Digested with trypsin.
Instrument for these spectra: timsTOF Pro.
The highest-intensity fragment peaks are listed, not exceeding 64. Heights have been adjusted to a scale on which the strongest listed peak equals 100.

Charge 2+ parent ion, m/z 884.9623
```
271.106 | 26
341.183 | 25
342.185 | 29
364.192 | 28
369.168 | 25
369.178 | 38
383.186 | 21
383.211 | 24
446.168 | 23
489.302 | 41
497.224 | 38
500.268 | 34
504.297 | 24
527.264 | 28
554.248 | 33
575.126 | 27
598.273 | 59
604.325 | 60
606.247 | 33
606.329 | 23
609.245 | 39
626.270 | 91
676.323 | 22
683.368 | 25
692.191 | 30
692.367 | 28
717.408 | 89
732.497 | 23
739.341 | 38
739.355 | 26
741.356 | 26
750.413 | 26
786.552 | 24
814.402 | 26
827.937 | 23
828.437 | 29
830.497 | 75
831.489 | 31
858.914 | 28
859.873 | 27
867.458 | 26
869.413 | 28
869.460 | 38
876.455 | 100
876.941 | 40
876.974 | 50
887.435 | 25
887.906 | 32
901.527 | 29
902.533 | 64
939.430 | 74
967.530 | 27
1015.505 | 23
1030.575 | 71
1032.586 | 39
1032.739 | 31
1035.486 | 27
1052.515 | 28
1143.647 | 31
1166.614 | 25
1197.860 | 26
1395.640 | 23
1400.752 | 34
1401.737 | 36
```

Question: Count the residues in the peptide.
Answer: 16 residues in total.

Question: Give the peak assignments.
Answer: y(4) 489.30, y(5) +D 604.33, y(6) +I 717.41, y(7) +L 830.50, y(8) +A 901.53, y(9) +E 1030.58, y(10) +L 1143.65, y(12) +QE 1400.75, y(13)++ +V 750.41, b(4) 369.18, b(5) +Q 497.22, b(6) +E 626.27, b(7) +L 739.36, b(9) +EA 939.43, b(10) +L 1052.52, y(12)-NH3++ 692.37, b(6)-NH3 609.25, b(10)-NH3 1035.49, precursor-NH3++ 876.46

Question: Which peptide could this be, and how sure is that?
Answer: DPGVQELEALIDTIQK
Posterior probability: 99%
Close rivals: nothing close

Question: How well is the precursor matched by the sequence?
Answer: That is an error of -8.7 ppm, since the calculated m/z is 884.9700.

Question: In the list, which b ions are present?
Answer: b4, b5, b6, b7, b9 and b10.